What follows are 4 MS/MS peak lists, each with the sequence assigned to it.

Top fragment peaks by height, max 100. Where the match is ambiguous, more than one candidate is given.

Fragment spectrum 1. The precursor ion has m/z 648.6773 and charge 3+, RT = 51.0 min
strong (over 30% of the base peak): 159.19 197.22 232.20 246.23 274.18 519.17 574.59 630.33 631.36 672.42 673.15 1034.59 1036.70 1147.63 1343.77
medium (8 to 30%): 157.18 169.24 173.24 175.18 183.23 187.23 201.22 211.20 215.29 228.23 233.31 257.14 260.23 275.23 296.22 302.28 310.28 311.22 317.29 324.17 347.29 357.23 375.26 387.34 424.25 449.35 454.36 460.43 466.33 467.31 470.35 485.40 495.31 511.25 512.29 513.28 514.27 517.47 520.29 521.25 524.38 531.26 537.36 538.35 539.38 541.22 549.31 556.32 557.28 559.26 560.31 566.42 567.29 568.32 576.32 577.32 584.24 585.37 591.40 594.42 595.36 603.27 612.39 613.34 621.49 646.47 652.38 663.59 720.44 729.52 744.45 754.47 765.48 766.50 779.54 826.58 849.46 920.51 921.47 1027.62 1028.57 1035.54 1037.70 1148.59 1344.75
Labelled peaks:
mz,ion
175.18,y1
246.23,y2
317.29,y3
159.19,y3++
454.36,y4
591.40,y5
296.22,y5++
720.44,y6
849.46,y7
920.51,y8
1034.59,y9
1147.63,y10
574.59,y10++
1343.77,y12
672.42,y12++
274.18,b2
387.34,b3
157.18,y1-H2O
470.35,b4-H2O
779.54,b7-H2O or y14++
921.47,y8 isotope
1035.54,y9 isotope
1148.59,y10 isotope
1344.75,y12 isotope
Best candidate: LC(+57.02)LTLPVLNAEEHHAAR
Estimated probability: 99%
Lower-ranked matches: none
Mods: carbamidomethylation on C2
Share of listed intensity explained: 30%
Residues the ladder does not order: L1-C2, T4-L5, P6-V7

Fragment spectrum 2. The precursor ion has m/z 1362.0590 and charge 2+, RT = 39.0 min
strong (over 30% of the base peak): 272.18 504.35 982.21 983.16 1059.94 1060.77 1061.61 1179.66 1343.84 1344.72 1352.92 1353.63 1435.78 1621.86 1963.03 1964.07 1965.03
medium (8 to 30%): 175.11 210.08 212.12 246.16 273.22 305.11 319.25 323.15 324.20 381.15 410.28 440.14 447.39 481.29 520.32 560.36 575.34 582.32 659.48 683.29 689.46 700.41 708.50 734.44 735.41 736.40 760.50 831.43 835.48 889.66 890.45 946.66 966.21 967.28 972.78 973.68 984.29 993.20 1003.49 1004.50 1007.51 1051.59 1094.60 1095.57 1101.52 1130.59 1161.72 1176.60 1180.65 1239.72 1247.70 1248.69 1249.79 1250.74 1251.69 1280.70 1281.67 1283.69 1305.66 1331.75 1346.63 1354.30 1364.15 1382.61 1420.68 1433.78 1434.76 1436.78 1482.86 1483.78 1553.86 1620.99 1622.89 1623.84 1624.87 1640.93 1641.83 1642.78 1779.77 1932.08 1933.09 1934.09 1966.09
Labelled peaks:
mz,ion
319.25,y3
447.39,y5
504.35,y6
575.34,y7
689.46,y8
760.50,y9
946.66,y11
1061.61,y12
1176.60,y13
1305.66,y14
1420.68,y15
1779.77,y18
1003.49,y20++
1060.77,y21++
700.41,b7-H2O
831.43,b8 or y10
1352.92,precursor-H2O++
Best candidate: NTEDGSNLLDDEDEDDDAANAGGAATK
Estimated probability: 99%
Lower-ranked matches: none
Mods: none
Share of listed intensity explained: 22%
Residues the ladder does not order: N1-S6, D10-E12, D17-A18, G23-A24, A25-K27

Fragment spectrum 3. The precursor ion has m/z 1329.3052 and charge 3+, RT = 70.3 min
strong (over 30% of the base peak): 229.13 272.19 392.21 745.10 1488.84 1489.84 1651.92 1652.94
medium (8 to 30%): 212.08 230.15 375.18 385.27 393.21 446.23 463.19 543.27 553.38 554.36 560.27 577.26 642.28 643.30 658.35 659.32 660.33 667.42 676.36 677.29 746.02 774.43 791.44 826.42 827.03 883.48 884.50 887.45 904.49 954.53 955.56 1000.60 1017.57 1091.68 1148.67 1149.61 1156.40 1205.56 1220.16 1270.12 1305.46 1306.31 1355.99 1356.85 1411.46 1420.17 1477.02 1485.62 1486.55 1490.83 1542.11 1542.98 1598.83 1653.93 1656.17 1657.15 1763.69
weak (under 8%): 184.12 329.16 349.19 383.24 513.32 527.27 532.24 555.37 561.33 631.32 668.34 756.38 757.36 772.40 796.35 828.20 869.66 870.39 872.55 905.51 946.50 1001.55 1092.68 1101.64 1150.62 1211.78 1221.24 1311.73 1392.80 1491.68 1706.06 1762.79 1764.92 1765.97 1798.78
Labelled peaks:
mz,ion
272.19,y2
385.27,y3
553.38,y5
667.42,y6
796.35,y7
883.48,y8
954.53,y9
1091.68,y10
1488.84,y14
745.10,y14++
1651.92,y15
826.42,y15++
1156.40,y21++
1220.16,y22++
1305.46,y24++
1355.99,y25++
1485.62,y27++
1542.11,y28++
1656.17,y30++
229.13,b2
392.21,b3
463.19,b4
577.26,b5
676.36,b6
791.44,b7
904.49,b8
1017.57,b9
1765.97,b32++
212.08,b2-NH3
375.18,b3-NH3
446.23,b4-NH3
560.27,b5-NH3
658.35,b6-H2O
659.32,b6-NH3
887.45,b8-NH3
1000.60,b9-NH3
774.43,b7-NH3 or b14++
1148.67,y11 or b10
393.21,b3 isotope
554.36,y5 isotope
660.33,b6-NH3 isotope
668.34,y6 isotope
677.29,b6 isotope
884.50,y8 isotope
905.51,b8 isotope
955.56,y9 isotope
1001.55,b9-NH3 isotope
1092.68,y10 isotope
1489.84,y14 isotope
1652.94,y15 isotope
Best candidate: NNYANVDIIMQTAVQNSC(+57.02)NAIYPGWGHASENPALPR
Estimated probability: 99%
Lower-ranked matches: none
Mods: carbamidomethylation on C18
Share of listed intensity explained: 68%
Residues the ladder does not order: M10-Q11, A13-V14, N16-I21, P23-G26, P35-R36

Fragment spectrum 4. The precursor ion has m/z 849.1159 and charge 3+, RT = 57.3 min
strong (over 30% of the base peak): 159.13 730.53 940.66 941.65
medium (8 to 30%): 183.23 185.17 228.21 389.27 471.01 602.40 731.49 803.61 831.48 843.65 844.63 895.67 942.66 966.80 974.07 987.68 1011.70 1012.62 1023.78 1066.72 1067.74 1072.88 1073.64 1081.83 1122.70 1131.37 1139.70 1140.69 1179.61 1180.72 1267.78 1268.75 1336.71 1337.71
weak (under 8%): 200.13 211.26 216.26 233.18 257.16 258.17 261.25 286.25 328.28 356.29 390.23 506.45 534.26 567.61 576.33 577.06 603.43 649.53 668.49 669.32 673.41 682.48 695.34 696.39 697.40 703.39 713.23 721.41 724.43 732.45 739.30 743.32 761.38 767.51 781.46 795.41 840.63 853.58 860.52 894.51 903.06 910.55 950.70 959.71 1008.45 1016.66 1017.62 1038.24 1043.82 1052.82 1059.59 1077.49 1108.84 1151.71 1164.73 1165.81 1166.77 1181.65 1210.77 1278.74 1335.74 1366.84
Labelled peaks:
mz,ion
602.40,y5
673.41,y6
730.53,y7
940.66,y9
471.01,y9++
1011.70,y10
1139.70,y11
1210.77,y12
1267.78,y13
1366.84,y14
1038.24,y21++
228.21,b2
781.46,b6
895.67,b8
1066.72,b10
1179.61,b11
1278.74,b12
1335.74,b13
668.49,b13++
803.61,b16++
1122.70,y11-NH3
211.26,b2-NH3
159.13,imm W
731.49,y7 isotope
941.65,y9 isotope
1012.62,y10 isotope
1067.74,b10 isotope
1140.69,y11 isotope
1268.75,y13 isotope
Best candidate: VKENFYGGNGIVGAQAPLGAGLAWR
Estimated probability: 99%
Lower-ranked matches: none
Mods: none
Share of listed intensity explained: 48%
Residues the ladder does not order: V1-K2, E3-N4, F5-Y6, N9-G10, P17-L18, G21-R25

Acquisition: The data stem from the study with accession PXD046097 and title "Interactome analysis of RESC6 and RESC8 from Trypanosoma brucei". The sample derives from Trypanosoma brucei. The peptides come from proteins digested with trypsin. Fragmentation: HCD; instrument: Orbitrap Fusion Lumos. Low-resolution MS/MS; allow 0.5 m/z on fragment masses.